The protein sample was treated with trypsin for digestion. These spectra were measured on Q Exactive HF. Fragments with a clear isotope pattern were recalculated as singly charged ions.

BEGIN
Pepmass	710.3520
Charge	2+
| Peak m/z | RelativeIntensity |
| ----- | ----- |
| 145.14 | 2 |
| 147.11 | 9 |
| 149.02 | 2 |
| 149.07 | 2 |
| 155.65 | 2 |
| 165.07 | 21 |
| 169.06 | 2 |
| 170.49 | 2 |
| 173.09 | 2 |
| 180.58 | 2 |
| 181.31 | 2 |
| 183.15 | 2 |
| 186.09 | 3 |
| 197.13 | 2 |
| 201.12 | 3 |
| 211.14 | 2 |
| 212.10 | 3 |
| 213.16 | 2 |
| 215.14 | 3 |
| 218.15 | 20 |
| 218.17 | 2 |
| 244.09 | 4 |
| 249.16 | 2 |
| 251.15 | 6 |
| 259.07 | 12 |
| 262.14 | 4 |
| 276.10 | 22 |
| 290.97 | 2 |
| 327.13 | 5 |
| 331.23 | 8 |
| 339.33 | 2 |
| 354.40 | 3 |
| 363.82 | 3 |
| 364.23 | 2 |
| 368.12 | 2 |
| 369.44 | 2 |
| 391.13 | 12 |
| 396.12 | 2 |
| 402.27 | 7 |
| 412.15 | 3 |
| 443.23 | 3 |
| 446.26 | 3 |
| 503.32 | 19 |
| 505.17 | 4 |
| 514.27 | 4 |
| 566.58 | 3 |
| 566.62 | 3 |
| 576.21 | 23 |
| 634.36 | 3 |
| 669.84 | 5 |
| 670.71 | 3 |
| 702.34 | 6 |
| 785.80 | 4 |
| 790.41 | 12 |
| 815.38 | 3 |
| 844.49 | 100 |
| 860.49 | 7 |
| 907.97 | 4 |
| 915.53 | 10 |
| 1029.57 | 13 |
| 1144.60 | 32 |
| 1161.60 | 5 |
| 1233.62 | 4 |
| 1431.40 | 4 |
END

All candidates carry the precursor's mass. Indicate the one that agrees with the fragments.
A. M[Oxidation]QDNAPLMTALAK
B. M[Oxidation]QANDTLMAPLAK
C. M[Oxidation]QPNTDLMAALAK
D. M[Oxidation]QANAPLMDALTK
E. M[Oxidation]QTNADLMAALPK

The answer is A.

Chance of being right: 99%
Annotated peaks:
147.11 y1
173.09 TA internal
183.15 PL-CO internal
186.09 NA internal
201.12 y2-NH3
211.14 PL internal
212.10 b2-CH4SO
218.15 y2
244.09 QD internal
259.07 b2-NH3
276.10 b2
327.13 b3-CH4SO
331.23 y3
391.13 b3
402.27 y4
443.23 PLMT internal
503.32 y5
505.17 b4
514.27 PLMTA internal
576.21 b5
634.36 y6
844.49 y8
915.53 y9
1029.57 y10
1144.60 y11